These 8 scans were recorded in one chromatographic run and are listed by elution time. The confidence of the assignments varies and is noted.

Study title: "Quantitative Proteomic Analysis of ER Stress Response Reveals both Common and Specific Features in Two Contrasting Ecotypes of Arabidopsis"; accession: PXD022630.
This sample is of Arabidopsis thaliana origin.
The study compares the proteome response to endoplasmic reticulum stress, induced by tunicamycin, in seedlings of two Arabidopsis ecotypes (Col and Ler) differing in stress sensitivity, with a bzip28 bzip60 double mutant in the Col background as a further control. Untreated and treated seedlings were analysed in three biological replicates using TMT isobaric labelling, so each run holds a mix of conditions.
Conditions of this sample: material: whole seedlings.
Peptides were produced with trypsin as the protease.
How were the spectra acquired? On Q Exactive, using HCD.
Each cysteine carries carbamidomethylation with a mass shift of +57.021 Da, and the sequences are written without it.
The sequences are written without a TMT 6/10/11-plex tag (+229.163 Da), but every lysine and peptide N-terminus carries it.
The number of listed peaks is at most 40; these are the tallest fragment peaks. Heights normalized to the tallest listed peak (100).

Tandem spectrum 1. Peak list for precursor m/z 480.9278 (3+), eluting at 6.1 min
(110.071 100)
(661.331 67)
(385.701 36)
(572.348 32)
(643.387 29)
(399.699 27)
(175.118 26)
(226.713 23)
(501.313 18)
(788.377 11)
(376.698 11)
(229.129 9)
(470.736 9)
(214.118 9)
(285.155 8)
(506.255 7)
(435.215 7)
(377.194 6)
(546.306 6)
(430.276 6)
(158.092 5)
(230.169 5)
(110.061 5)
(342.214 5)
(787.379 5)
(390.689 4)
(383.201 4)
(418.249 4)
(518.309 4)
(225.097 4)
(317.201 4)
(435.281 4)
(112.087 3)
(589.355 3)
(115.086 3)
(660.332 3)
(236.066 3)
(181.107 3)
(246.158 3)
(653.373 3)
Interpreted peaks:
175.12: y1 +R
246.16: y2 +A
430.28: y4 +AI
501.31: y5 +A
572.35: y6 +A
643.39: y7 +A
317.20: b1 +S
418.25: b2 +T
546.31: b3 +Q
661.33: b4 +D
399.70: b5²⁺ +H
435.22: b6²⁺ +A
470.74: b7²⁺ +A
506.26: b8²⁺ +A
158.09: y1-NH3
229.13: y2-NH3
342.21: y3-NH3
518.31: a3
214.12: internal-AAA
285.16: internal-AAAA
110.07: Imm-H
112.09: Imm-R-NH3
230.17: whole tag
Candidate peptides:
1. STQDHAAAAIAR, probability 0.99

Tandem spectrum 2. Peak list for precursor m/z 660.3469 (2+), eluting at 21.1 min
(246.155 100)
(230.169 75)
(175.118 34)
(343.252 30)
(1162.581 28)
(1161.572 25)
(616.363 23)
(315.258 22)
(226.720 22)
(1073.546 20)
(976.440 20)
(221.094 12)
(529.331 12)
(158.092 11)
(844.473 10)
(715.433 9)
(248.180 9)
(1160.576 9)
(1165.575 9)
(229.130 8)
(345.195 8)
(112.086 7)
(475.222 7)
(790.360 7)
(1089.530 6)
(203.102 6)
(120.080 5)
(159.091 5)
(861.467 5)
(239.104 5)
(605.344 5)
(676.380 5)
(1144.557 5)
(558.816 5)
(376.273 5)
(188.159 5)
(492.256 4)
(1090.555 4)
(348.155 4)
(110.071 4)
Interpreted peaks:
175.12: y1 +R
246.16: y2 +A
475.22: y4 +ND
790.36: y7 +SVE
976.44: y8 +W
343.25: b1 +I
529.33: b2 +W
616.36: b3 +S
715.43: b4 +V
844.47: b5 +E
1073.55: b7 +ND
158.09: y1-NH3
229.13: y2-NH3
315.26: a1
112.09: Imm-R-NH3
159.09: Imm-W
230.17: whole tag
Candidate peptides:
1. IWSVENDAR at M+1, probability 0.99

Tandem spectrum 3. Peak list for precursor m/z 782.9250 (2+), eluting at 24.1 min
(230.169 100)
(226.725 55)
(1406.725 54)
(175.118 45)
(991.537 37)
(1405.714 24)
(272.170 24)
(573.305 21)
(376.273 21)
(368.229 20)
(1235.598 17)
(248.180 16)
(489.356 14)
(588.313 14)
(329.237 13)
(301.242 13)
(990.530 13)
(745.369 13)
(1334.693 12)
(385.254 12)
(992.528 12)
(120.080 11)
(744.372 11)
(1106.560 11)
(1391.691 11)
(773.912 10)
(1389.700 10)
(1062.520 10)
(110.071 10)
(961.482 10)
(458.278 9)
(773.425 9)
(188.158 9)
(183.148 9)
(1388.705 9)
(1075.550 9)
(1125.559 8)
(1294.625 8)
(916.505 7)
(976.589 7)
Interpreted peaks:
175.12: y1 +R
385.25: y3 +PL
990.53: y9
329.24: b1 +V
458.28: b2 +E
573.31: b3 +D
744.37: b5 +GN
368.23: y3-NH3
301.24: a1
120.08: Imm-F
230.17: whole tag
745.37: b5 isotope
991.54: y9 isotope
992.53: y9 2nd isotope
Candidate peptides:
1. VEDGNFSTVPLR at M+2, probability 0.95

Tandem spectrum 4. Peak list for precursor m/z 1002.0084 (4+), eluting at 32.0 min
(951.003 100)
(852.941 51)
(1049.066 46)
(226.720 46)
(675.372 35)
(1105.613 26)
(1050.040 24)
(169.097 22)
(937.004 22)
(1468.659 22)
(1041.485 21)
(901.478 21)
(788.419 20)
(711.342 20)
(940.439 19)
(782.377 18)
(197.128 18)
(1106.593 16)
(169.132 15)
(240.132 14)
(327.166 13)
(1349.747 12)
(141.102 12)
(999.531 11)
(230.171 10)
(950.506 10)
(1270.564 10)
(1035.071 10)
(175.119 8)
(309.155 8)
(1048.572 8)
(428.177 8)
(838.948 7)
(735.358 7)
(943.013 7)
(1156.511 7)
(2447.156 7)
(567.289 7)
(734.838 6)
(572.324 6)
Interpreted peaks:
175.12: y1 +R
567.29: y5
711.34: y7 +GS
782.38: y8 +A
940.44: y10 +SA
1041.49: y11 +T
1156.51: y12 +D
1270.56: y13 +N
1468.66: y15 +PT
734.84: y15²⁺
572.32: b3 +DNL
1349.75: b7
675.37: b7²⁺
788.42: b9²⁺ +PE
852.94: b10²⁺ +E
901.48: b11²⁺ +P
951.00: b12²⁺ +V
999.53: b13²⁺ +P
1049.07: b14²⁺ +V
1105.61: b15²⁺ +I
141.10: internal-PA-CO
169.10: internal-PA
169.13: internal-PV-CO
197.13: internal-PV
240.13: internal-PAA
327.17: internal-PAAS
428.18: internal-PTND
230.17: whole tag
Candidate peptides:
1. DNLYEQKPEEPVPVIPAASPTNDTSAAGSSFASR at M+1, probability 0.99

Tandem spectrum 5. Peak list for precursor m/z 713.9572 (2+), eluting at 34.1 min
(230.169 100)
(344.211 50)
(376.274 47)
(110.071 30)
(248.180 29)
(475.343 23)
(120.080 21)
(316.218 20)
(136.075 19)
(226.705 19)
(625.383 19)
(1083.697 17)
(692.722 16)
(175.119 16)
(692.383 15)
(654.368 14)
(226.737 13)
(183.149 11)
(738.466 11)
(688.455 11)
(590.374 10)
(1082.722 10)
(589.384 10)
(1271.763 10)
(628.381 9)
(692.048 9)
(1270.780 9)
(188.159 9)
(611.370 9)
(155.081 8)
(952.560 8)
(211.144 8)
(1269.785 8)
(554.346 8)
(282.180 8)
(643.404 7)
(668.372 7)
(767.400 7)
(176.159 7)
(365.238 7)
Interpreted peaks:
376.27: y1 +K
475.34: y2 +V
589.38: y3 +N
688.46: y4 +V
344.21: b1 +N
554.35: b3 +PL
625.38: b4 +A
738.47: b5 +I
316.22: a1
282.18: internal-PLA
230.17: whole tag
Candidate peptides:
1. NPLAIVNVK at M+1, probability 0.65
2. NPLAIVN[Deamidated]VK, probability 0.25
The extra dalton could be deamidation or an isotope peak.

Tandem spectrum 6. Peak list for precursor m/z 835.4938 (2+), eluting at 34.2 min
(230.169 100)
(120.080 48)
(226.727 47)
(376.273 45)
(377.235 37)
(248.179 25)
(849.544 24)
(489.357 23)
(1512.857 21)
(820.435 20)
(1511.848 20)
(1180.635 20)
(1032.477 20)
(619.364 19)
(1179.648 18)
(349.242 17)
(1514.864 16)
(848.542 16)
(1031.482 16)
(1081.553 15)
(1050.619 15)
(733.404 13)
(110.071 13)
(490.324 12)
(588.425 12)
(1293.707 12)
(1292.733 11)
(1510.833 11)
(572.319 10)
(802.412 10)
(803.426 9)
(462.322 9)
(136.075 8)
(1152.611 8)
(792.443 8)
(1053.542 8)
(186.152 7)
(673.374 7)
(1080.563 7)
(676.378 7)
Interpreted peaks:
376.27: y1 +K
489.36: y2 +L
588.43: y3 +V
848.54: y5 +PY
377.24: b1 +F
490.32: b2 +I
619.36: b3 +E
676.38: b4 +G
733.40: b5 +G
820.44: b6 +S
1080.56: b8 +PY
802.41: b6-H2O
349.24: a1
462.32: a2
792.44: a6
120.08: Imm-F
136.08: Imm-Y
230.17: whole tag
803.43: b6-H2O isotope
849.54: y5 isotope
1081.55: b8 isotope
Candidate peptides:
1. FIEGGSPYVLK at M+2, probability 0.99

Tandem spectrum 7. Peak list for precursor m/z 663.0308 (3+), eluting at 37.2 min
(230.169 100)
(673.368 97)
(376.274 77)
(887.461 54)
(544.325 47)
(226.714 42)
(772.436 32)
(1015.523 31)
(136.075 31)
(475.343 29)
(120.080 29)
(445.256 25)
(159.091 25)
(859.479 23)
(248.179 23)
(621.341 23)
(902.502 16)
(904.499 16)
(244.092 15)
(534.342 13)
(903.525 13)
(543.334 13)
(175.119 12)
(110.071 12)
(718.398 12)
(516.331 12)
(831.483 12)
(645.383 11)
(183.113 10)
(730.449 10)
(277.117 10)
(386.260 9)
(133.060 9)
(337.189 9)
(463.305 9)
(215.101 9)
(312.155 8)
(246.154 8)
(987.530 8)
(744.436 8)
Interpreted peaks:
376.27: y1 +K
475.34: y2 +V
730.45: y4 +S[Dehydrated]W
859.48: y5 +E
445.26: b2 +TN
544.33: b3 +V
673.37: b4 +E
772.44: b5 +V
887.46: b6 +D
1015.52: b7 +Q
516.33: a3
645.38: a4
744.44: a5
987.53: a7
215.10: internal-VD
244.09: internal-DQ
312.16: internal-IES[Dehydrated]
159.09: Imm-W
230.17: whole tag
Candidate peptides:
1. TNVEVDQIES[Dehydrated]WVK, probability 0.80
2. TNVEVDQIE[Dehydrated]SWVK, probability 0.10
These differ only in where the modification sits.

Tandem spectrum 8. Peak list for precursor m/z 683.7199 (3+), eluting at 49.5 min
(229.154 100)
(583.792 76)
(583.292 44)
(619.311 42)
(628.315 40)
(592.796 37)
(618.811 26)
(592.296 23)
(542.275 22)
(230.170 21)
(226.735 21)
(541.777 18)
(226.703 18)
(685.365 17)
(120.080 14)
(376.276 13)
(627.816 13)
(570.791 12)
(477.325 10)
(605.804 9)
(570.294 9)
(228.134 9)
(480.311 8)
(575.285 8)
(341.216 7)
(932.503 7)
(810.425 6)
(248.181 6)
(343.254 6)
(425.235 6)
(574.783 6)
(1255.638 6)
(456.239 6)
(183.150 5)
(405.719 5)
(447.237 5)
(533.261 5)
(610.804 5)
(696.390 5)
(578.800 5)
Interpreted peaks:
229.15: y2 +PL
343.25: b1 +I
480.31: b2 +H
696.39: b4 +SE
810.43: b5 +N
405.72: b5²⁺
456.24: b6²⁺ +T
541.78: b8²⁺ +GN
592.30: b9²⁺ +T
627.82: b10²⁺ +A
447.24: b6-H2O²⁺
533.26: b8-NH3²⁺
583.29: b9-H2O²⁺
583.79: b9-NH3²⁺
618.81: b10-H2O²⁺
619.31: b10-NH3²⁺
228.13: internal-LN
341.22: internal-ILN
230.17: whole tag
542.28: b8²⁺ isotope
Candidate peptides:
1. IHSENTGNTAILNLLPL, probability 0.99